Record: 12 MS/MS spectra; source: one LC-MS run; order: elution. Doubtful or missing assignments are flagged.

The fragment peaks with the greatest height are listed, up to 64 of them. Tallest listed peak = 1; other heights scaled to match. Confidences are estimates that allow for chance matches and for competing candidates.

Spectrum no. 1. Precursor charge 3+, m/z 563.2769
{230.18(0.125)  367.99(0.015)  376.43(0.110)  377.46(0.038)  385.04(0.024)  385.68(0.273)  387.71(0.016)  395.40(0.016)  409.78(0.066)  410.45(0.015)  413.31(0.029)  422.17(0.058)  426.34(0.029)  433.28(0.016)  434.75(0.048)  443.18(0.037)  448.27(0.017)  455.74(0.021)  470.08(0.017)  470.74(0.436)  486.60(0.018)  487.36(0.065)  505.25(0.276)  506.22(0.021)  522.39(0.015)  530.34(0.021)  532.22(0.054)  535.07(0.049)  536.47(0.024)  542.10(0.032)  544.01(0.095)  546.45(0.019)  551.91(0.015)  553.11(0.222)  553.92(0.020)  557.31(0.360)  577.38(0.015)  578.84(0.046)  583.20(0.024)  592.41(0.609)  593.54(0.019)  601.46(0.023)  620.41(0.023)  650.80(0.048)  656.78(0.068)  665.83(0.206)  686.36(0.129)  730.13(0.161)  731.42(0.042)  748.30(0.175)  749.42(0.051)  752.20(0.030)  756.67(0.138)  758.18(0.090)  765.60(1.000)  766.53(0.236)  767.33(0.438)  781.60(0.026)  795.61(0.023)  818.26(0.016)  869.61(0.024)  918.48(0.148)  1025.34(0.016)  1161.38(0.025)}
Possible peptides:
1. [TMT6plex]-SAGSPSSDQDEK[TMT6plex] + a sodium ion in place of a proton (+21.982 Da) (site open) (prob. 0.90)
Ion assignments: b10++ = 592.41, b8++ = 470.74, precursor-H2O+++ = 557.31, y2 = 505.25, y4 = 748.30, y11++ = 686.36, y1 = 376.43, b11++ = 656.78, b4 = 532.22, y4 13C = 749.42, y10++ = 650.80, y8++ = 578.84, y4-NH3 = 731.42, y1 13C = 377.46, y5++ = 443.18, b10-H2O++ = 583.20, y3 = 620.41, y7++ = 530.34, y2 13C = 506.22

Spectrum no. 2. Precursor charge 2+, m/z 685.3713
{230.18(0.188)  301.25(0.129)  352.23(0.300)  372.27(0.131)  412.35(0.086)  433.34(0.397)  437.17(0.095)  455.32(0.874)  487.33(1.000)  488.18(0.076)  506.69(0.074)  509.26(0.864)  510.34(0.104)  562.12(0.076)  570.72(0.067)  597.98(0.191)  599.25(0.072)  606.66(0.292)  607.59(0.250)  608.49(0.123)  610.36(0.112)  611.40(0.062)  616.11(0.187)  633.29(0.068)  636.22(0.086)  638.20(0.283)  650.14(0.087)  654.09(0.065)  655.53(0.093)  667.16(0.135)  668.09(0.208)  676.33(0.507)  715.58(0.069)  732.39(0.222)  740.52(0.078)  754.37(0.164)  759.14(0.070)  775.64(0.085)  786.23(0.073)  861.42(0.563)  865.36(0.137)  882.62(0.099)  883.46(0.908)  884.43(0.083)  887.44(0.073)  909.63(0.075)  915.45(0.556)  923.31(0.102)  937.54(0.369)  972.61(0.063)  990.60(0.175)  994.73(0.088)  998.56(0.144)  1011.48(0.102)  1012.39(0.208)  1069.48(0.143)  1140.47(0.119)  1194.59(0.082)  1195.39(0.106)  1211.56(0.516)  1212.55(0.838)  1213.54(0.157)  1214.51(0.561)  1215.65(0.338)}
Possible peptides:
1. [TMT6plex]-AADEVAEGK[TMT6plex] plus a sodium ion in place of a proton (+21.982 Da), site not determined (prob. 0.90)
Ion assignments: b3 = 487.33, y6 = 883.46, precursor-H2O++ = 676.33, y2 = 433.34, b7 = 937.54, y5 = 754.37, y7 = 998.56, y8 = 1069.48, b2 = 372.27, b1 = 301.25, y4 = 655.53, y6 13C = 884.43, b3 13C = 488.18, b6 = 786.23, b4-NH3 = 599.25, b5 = 715.58

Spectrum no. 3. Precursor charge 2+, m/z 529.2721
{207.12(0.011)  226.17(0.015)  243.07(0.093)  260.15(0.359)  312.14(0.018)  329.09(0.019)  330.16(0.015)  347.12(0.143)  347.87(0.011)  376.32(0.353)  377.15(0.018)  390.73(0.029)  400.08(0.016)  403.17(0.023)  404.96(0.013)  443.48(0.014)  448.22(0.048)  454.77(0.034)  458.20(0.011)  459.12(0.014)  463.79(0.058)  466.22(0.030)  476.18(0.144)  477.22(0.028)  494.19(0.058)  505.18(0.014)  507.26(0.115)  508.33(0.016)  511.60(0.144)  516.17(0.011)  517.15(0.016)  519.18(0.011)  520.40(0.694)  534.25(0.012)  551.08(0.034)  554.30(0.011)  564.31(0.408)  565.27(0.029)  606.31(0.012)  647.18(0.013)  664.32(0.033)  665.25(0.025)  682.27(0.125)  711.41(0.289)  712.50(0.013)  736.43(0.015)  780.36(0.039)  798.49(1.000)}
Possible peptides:
1. MQSFGMK[TMT6plex] (prob. 0.99)
Ion assignments: y5 = 798.49, precursor-H2O++ = 520.40, y3 = 564.31, b2 = 260.15, y1 = 376.32, y4 = 711.41, b4-H2O = 476.18, b3 = 347.12, b6 = 682.27, y2 = 507.26, b2-NH3 = 243.07, b4 = 494.19, y6++ = 463.79, y5-H2O = 780.36, b5 = 551.08, y6-H2O++ = 454.77, b6-H2O = 664.32, a4 = 466.22, y5-H2O++ = 390.73, y3 13C = 565.27, y1 13C = 377.15, y2 13C = 508.33, y4 13C = 712.50

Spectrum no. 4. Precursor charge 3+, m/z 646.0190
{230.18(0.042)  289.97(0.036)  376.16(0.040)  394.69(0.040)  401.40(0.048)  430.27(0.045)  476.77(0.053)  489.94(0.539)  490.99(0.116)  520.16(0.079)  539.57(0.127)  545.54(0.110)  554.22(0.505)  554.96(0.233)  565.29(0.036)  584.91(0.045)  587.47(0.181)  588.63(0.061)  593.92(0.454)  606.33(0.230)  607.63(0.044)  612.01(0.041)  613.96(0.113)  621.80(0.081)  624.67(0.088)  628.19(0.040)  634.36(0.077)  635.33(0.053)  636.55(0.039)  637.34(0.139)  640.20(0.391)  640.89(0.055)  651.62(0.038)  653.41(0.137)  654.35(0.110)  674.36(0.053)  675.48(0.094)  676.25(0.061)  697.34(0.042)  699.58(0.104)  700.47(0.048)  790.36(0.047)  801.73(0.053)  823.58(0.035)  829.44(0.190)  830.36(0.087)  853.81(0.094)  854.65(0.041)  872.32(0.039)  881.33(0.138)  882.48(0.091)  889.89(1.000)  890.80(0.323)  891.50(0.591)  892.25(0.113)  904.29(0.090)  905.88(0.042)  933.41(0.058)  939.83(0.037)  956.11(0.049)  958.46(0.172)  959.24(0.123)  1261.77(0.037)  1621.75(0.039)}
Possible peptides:
1. [TMT6plex]-K[TMT6plex]LEEGMDNYK[TMT6plex] and a sodium ion in place of a proton (+21.982 Da), position not fixed by the fragments (prob. 0.90)
Ion assignments: y7++ = 554.22, precursor-H2O+++ = 640.20, b3 = 829.44, b1 = 587.47, y3 = 653.41, y2 = 539.57, y7-H2O++ = 545.54, b8++ = 699.58, y9++ = 675.48, b3 13C = 830.36, b1 13C = 588.63, a3 = 801.73, b6++ = 584.91, y1 = 376.16

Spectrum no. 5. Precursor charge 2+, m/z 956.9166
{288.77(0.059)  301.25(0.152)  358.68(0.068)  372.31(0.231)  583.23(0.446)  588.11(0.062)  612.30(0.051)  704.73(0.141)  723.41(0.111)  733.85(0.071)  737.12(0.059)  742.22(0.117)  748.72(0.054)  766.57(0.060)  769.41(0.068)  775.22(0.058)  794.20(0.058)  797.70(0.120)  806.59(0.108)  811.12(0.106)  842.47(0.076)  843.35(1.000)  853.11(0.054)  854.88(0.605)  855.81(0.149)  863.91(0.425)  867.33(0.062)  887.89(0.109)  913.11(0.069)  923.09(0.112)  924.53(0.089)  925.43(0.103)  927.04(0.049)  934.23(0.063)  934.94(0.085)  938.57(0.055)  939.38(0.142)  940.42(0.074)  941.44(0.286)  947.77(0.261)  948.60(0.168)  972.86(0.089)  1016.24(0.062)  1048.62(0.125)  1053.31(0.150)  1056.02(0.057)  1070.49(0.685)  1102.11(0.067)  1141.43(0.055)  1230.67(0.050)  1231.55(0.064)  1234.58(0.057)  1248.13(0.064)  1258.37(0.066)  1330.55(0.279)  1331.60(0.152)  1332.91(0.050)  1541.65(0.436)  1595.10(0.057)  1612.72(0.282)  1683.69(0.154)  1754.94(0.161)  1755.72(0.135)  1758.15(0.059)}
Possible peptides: unidentified

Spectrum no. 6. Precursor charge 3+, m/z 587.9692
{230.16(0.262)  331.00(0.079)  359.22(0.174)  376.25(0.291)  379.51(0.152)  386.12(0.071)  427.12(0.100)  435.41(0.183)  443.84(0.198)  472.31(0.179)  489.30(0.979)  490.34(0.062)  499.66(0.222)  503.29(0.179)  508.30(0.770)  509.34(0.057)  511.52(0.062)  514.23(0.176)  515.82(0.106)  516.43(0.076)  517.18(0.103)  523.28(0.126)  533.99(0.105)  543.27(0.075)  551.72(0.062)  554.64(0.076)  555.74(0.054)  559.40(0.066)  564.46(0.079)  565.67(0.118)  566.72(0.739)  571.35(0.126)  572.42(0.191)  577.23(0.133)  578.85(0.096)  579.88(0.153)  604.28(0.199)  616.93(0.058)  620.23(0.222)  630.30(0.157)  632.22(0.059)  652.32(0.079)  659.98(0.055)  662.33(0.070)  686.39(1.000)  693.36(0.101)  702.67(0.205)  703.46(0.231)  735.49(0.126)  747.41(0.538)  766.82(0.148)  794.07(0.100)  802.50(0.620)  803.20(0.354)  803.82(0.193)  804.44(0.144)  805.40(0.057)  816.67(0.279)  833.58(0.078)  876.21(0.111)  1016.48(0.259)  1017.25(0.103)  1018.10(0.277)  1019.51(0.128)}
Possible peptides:
1. [TMT6plex]-SGEEDEEVLFK[TMT6plex] + a sodium ion in place of a proton (+21.982 Da) (site open) (prob. 0.90)
Ion assignments: y6++ = 508.30, b5 = 747.41, y1 = 376.25, b9++ = 620.23, a4 = 604.28, y5++ = 443.84, b3 = 503.29, b7++ = 514.23, y8++ = 630.30, y4 = 735.49, y2 = 523.28, y7++ = 565.67, b6 = 876.21, b4 = 632.22

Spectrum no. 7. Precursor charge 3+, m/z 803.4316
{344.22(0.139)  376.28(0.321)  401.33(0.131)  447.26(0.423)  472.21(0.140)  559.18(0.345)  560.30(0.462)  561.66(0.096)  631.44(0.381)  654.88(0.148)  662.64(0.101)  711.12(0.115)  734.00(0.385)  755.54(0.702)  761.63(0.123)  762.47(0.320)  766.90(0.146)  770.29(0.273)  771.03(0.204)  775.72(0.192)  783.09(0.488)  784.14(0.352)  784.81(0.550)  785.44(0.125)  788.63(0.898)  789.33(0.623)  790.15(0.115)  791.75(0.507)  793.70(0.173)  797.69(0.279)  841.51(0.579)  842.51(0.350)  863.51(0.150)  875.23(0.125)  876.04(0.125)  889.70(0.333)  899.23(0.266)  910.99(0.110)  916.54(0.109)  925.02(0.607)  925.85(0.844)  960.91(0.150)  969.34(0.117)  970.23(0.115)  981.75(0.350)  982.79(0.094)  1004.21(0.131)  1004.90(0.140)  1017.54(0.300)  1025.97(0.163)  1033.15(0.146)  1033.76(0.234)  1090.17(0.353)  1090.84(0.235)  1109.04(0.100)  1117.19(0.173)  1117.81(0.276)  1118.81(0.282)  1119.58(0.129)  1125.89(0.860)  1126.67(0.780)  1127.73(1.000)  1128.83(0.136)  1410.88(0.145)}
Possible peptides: unassigned

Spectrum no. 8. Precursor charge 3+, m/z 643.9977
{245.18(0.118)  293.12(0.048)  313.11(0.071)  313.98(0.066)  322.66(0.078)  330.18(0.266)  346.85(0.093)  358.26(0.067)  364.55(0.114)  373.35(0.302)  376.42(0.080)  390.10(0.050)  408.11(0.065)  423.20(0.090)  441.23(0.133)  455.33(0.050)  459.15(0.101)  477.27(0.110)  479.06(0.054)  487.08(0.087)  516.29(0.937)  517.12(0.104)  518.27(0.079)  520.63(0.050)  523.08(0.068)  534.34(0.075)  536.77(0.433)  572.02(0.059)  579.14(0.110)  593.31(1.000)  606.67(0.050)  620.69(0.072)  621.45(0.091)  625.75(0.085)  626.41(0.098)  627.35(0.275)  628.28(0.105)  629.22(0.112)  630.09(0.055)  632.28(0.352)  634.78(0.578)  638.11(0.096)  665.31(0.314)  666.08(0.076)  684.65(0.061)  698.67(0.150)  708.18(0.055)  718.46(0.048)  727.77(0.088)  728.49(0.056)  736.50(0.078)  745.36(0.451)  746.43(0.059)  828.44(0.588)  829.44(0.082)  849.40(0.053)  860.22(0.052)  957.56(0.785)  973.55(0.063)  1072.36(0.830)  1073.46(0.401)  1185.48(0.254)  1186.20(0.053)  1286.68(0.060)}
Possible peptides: no confident match

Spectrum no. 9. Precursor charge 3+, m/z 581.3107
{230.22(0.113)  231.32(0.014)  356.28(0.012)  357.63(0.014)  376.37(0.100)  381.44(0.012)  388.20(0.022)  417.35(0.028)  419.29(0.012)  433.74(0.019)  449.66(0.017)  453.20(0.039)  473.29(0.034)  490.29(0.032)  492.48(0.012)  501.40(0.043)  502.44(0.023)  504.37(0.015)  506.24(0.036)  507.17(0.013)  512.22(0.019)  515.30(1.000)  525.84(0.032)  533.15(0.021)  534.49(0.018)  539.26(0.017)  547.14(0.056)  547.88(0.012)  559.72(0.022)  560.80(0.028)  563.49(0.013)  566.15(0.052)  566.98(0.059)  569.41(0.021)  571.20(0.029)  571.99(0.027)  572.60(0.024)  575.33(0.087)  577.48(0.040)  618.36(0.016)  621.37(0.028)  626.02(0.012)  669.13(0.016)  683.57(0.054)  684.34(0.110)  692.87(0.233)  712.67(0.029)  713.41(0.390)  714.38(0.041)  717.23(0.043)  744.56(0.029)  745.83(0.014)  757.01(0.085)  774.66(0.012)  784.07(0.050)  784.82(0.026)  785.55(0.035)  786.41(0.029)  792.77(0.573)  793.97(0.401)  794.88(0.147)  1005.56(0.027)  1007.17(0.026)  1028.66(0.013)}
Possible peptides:
1. [TMT6plex]-GTIPDMIADSNK[TMT6plex] with a sodium ion in place of a proton (+21.982 Da) (unlocalised) (prob. 0.90)
Ion assignments: b5 = 713.41, y1 = 376.37, precursor-H2O+++ = 575.33, b3 = 501.40, y3 = 577.48, y5 = 785.55, y2 = 490.29, y9++ = 621.37, b2 = 388.20

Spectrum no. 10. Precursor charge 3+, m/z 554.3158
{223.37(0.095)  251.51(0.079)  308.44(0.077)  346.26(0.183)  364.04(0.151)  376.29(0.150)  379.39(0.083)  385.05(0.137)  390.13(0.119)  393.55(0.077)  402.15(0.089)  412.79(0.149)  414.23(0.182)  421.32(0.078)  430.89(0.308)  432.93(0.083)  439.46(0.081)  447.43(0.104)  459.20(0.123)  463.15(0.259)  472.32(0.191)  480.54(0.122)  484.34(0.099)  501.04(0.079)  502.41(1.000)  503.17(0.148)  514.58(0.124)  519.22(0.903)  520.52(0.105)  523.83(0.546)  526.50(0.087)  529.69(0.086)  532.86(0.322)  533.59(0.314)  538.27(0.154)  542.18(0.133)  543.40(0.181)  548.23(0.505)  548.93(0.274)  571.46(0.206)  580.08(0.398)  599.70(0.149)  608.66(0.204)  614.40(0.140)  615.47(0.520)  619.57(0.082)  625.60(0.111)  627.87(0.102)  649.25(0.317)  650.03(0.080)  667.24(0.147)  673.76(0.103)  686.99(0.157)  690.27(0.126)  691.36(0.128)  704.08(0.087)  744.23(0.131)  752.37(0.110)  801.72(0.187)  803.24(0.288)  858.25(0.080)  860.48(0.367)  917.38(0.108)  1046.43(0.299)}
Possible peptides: unidentified

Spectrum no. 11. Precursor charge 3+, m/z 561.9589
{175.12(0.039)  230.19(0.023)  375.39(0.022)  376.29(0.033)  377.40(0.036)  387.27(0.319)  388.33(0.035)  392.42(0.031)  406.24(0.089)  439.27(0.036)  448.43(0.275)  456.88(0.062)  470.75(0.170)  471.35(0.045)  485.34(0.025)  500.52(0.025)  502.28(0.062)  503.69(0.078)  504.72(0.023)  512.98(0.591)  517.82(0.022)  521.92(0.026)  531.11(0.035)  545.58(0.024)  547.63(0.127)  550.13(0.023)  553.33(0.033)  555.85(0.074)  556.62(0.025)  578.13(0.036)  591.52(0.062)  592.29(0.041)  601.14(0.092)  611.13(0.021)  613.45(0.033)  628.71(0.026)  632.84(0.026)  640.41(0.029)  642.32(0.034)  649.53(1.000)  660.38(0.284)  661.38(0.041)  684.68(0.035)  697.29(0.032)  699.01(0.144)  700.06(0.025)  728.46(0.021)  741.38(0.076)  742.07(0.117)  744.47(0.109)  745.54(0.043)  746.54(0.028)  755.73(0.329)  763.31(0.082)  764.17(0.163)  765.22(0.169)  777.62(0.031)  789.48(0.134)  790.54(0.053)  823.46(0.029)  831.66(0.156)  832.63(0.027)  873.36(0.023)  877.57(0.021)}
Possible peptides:
1. [TMT6plex]-SLTEEEIEDVLR with a sodium ion in place of a proton (+21.982 Da) (unlocalised) (prob. 0.90)
Ion assignments: b9++ = 649.53, y8++ = 512.98, b11++ = 755.73, y3 = 387.27, b4 = 660.38, y7++ = 448.43, b10++ = 699.01, b5 = 789.48, y4 = 502.28, b5 13C = 790.54, b4 13C = 661.38, y1 = 175.12, y3 13C = 388.33, b4-H2O = 642.32

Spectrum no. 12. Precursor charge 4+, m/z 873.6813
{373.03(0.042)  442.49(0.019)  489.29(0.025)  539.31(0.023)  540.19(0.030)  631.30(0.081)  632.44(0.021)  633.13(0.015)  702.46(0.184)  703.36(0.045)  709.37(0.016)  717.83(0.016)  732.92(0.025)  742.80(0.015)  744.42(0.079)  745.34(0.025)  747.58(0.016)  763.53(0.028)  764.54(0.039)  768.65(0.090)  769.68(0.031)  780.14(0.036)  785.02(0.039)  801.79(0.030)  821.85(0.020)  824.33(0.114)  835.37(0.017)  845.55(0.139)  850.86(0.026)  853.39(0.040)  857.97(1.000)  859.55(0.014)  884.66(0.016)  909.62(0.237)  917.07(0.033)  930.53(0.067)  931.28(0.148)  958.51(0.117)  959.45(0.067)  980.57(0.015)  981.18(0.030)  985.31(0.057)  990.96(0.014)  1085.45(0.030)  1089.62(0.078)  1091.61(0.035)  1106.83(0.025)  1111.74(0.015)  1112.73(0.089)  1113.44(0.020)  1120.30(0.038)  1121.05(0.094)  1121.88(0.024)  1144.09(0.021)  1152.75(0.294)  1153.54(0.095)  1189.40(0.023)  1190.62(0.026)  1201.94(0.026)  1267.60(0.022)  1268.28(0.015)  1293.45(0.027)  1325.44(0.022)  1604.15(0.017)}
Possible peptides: no confident match

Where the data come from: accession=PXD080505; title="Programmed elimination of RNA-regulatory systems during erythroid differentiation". The study's record names Homo sapiens and Mus musculus. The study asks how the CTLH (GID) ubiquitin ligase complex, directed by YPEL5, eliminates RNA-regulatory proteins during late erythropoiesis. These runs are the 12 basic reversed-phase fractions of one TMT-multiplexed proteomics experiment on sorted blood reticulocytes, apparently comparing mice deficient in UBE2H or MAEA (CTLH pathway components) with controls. Experimental condition: material: sorted blood reticulocytes; method: TMT multiplexed, SPS-MS3 with FAIMS; fraction: BPRP fraction 05. Digestion enzyme: trypsin. Note that fragmentation was by CID. Fragment m/z values are accurate only to about 0.5.